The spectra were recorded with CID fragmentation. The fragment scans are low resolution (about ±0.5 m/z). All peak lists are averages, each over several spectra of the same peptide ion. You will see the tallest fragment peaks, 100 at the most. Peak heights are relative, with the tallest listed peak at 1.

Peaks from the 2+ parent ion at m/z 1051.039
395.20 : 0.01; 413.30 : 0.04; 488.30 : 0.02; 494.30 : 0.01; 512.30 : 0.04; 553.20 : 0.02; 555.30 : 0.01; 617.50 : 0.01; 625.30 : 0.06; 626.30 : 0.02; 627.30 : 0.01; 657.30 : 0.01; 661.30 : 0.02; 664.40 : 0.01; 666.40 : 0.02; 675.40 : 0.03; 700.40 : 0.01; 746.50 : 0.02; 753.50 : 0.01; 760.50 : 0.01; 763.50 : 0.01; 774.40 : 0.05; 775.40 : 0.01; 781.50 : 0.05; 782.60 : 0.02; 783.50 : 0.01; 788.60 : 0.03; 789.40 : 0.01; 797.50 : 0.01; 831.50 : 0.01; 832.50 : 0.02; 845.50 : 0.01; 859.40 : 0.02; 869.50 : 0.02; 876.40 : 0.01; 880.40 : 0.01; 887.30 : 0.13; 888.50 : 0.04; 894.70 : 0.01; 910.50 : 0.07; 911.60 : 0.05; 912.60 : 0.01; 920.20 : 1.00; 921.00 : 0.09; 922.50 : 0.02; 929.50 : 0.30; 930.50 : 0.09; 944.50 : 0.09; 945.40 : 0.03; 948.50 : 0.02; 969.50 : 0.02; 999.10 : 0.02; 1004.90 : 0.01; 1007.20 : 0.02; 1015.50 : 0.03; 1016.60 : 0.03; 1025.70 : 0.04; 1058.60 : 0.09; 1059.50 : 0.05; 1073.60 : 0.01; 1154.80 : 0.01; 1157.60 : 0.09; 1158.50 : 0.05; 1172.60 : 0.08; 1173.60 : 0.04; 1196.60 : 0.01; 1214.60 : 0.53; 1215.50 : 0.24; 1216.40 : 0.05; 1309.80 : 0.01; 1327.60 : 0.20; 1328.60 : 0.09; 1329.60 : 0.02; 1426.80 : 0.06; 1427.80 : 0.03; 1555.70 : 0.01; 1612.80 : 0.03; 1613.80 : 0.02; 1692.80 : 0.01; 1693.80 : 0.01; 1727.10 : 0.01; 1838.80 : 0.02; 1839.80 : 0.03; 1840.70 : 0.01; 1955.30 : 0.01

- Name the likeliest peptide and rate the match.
  * YVPEGEVIGVEPSQELLDK, 0.99

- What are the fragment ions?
  488.30 = y_4, 832.50 = y_7, 929.50 = y_8, 1058.60 = y_9, 1157.60 = y_10, 1214.60 = y_11, 1327.60 = y_12, 1426.80 = y_13, 1612.80 = y_15, 920.20 = y_17^2, 969.50 = y_18^2, 675.40 = b_6, 774.40 = b_7, 887.30 = b_8, 944.50 = b_9, 1172.60 = b_11, 1839.80 = b_17, 859.40 = a_8, 1015.50 = a_10, 775.40 = b_7 isotope, 930.50 = y_8 isotope, 945.40 = b_9 isotope, 1059.50 = y_9 isotope, 1158.50 = y_10 isotope, 1173.60 = b_11 isotope, 1215.50 = y_11 isotope, 1328.60 = y_12 isotope, 1427.80 = y_13 isotope, 1840.70 = b_17 isotope

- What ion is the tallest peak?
  m/z 920.20: y_17^2, the last 17 residues (PEGEVIGVEPSQELLDK), charge 2+.